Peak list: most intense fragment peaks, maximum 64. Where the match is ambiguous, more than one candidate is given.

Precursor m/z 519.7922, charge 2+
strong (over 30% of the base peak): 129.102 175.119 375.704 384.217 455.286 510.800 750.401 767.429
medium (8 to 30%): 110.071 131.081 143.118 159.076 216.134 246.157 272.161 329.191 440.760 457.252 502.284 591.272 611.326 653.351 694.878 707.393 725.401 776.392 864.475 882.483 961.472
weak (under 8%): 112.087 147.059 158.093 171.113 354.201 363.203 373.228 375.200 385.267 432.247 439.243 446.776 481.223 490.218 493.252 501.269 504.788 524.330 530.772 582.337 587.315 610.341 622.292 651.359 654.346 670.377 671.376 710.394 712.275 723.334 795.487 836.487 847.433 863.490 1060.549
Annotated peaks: {"175.119": "y1 +R", "329.191": "y3 +PG", "457.252": "y4 +Q", "670.377": "y6 +GR", "767.429": "y7 +P", "384.217": "y7++", "440.760": "y8++ +I", "159.076": "b2 +SA", "272.161": "b3 +I", "582.337": "b6 +PGR", "710.394": "b7 +Q", "864.475": "b9 +PG", "158.093": "y1-NH3", "439.243": "y4-H2O", "653.351": "y6-NH3", "750.401": "y7-NH3", "375.704": "y7-NH3++", "863.490": "y8-NH3", "432.247": "y8-NH3++", "131.081": "a2", "112.087": "imm(R-NH3)"}
Top hit: SAIPGRQPGR
How sure: firm, 99%
Modifications: none
Theoretical neutral mass: 1037.5730 Da
Bonds covered: 6 of 9
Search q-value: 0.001
Measured neutral mass: 1037.570 Da
Peptide ends: one end was not made by the enzyme
Stretches of unproven order: S1-A2, G5-R6, P8-G9

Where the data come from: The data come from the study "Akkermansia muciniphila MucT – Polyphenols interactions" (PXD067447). The sample was taken from Akkermansia muciniphila ATCC BAA-835. Cleaved with trypsin. MS instrument: Orbitrap Exploris 480 | fragmentation: HCD.